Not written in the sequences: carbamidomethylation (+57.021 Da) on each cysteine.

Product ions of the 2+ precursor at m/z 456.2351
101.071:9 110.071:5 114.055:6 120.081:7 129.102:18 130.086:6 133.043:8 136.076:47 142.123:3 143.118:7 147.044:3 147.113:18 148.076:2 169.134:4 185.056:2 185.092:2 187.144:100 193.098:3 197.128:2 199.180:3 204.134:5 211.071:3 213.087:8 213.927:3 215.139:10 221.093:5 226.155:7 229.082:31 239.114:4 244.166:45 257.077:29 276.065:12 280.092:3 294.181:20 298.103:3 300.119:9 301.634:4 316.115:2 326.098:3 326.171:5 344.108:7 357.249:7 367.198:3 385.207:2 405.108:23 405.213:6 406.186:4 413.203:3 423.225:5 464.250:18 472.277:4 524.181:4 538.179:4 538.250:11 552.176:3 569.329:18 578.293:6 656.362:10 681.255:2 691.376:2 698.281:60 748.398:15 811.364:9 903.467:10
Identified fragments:
ion	m/z
y1+	147.113
y2+	204.134
y3+	367.198
y4+	464.250
y5+	578.293
y6+	691.376
y7+	748.398
b2+	221.093
y1-H2O+	129.102
y1-NH3+	130.086
a2+	193.098
imm Y	136.076
Possible identities:
1) YGLNPYGK, 99%
Modifications: none | Calculated mass: 910.4549 Da | Precursor mass error: +0.9 ppm | Matched intensity: 21% | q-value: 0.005

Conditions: Protease used: trypsin. Acquisition instrument: Q Exactive HF-X. Charge deconvolution was applied to those fragments whose charge was readable.